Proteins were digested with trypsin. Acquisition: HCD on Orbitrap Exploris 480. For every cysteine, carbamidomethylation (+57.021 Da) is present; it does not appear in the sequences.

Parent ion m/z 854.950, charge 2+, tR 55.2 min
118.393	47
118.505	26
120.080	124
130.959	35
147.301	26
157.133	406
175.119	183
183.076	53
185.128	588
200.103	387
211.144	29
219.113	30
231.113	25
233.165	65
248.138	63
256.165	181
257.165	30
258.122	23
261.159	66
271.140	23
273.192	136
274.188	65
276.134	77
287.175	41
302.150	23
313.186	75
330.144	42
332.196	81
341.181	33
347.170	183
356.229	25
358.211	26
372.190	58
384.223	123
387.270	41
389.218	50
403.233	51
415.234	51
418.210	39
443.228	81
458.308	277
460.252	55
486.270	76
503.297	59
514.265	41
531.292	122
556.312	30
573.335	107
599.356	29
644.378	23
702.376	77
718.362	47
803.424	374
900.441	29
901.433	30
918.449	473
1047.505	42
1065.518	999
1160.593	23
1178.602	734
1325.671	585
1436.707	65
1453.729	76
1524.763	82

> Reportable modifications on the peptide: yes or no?
None to report.

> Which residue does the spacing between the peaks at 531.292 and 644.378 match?
The distance between the peaks is 113.086, which fits the residue mass of leucine or isoleucine (L/I), 113.084.

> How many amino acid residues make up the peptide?
15 residues long.

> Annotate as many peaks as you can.
y1 +R = 175.119; y2 +V = 274.188; y3 +L = 387.270; y4 +A = 458.308; y5 +D = 573.335; y6 +E = 702.376; y7 +T = 803.424; y8 +D = 918.449; y9 +F = 1065.518; y10 +L = 1178.602; y11 +F = 1325.671; y12 +Q = 1453.729; y13 +A = 1524.763; b2 +AL = 185.128; b3 +A = 256.165; b4 +Q = 384.223; b5 +F = 531.292; b6 +L = 644.378; y5-NH3 = 556.312; y8-H2O = 900.441; y9-H2O = 1047.505; y10-H2O = 1160.593; y12-NH3 = 1436.707; y12-H2O++ = 718.362; b5-NH3 = 514.265; a2 = 157.133; a4 = 356.229; a5 = 503.297; internal AQ = 200.103; internal FL-CO = 233.165; internal QF-CO = 248.138; internal FL = 261.159; internal QF = 276.134; internal LAQ = 313.186; internal AQF = 347.170; internal QFL = 389.218; internal LAQF = 460.252; Imm-F = 120.080

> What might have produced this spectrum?
ALAQFLFDTEDALVR (confident)